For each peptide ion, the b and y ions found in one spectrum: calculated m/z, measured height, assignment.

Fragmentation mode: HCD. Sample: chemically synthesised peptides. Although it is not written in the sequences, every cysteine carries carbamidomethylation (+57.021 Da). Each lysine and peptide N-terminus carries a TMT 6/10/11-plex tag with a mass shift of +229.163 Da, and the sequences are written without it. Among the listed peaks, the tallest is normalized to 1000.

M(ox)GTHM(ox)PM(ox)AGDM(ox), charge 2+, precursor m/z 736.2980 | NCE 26
"166.053","40" [y1]
"281.080","50" [y2]
"377.206","50" [b1]
"409.139","140" [y4]
"410.188","60" [b5^2]
"532.232","230" [b7^2]
"535.275","50" [b3]
"567.751","390" [b8^2]
"596.262","180" [b9^2]
"653.227","910" [y6]
"653.775","780" [b10^2]
"800.262","140" [y7]
"819.369","1000" [b5]
"937.321","50" [y8]
"1063.457","50" [b7]
"1095.390","30" [y10]

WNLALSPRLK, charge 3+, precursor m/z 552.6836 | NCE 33
"371.760","392" [y4^2]
"376.276","381" [y1]
"415.276","62" [y5^2]
"416.250","258" [b1]
"471.819","113" [y6^2]
"489.360","371" [y2]
"507.337","165" [y7^2]
"530.292","268" [b2]
"563.879","196" [y8^2]
"584.345","340" [b8^2]
"620.901","577" [y9^2]
"640.887","93" [b9^2]
"643.377","351" [b3]
"714.414","1000" [b4]
"827.498","289" [b5]
"829.546","93" [y5]
"914.530","206" [b6]

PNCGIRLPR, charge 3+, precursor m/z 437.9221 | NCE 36
"175.119","1000" [y1]
"271.182","30" [y4^2]
"272.172","460" [y2]
"327.223","40" [b1]
"356.235","90" [y6^2]
"385.256","420" [y3]
"436.250","60" [y7^2]
"441.266","600" [b2]
"464.255","470" [b6^2]
"493.272","130" [y8^2]
"520.797","90" [b7^2]
"601.297","130" [b3]
"658.318","570" [b4]
"711.462","30" [y6]
"771.402","100" [b5]
"871.493","30" [y7]
"927.503","40" [b6]

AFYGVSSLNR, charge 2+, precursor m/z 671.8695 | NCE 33
"175.119","857" [y1]
"301.207","1000" [b1]
"448.276","571" [b2]
"576.310","143" [y5]
"611.339","286" [b3]
"668.361","428" [b4]
"732.400","286" [y7]
"767.429","286" [b5]
"854.461","143" [b6]
"895.463","286" [y8]
"941.493","143" [b7]
"1042.532","428" [y9]
"1168.620","143" [b9]

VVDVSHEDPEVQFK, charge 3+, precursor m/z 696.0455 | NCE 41
"329.239","260" [b1]
"376.276","420" [y1]
"428.307","140" [b2]
"433.750","130" [b6^2]
"488.787","10" [y6^2]
"498.272","130" [b7^2]
"523.344","450" [y2]
"543.334","1000" [b3]
"555.785","440" [b8^2]
"604.311","20" [b9^2]
"642.402","390" [b4]
"651.403","290" [y3]
"668.833","40" [b10^2]
"729.434","650" [b5]
"750.471","170" [y4]
"866.493","30" [b6]
"879.514","60" [y5]
"976.567","170" [y6]
"995.536","20" [b7]
"1091.593","20" [y7]
"1110.563","40" [b8]

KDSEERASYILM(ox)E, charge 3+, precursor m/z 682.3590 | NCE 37
"148.060","310" [y1]
"294.218","90" [b1^2]
"295.096","410" [y2]
"351.731","540" [b2^2]
"395.247","40" [b3^2]
"408.180","50" [y3]
"459.768","110" [b4^2]
"524.290","100" [b5^2]
"587.428","80" [b1]
"602.340","80" [b6^2]
"681.375","260" [b8^2]
"684.327","40" [y5]
"702.455","190" [b2]
"762.907","1000" [b9^2]
"819.449","770" [b10^2]
"875.991","240" [b11^2]
"918.530","90" [b4]
"1127.540","50" [y9]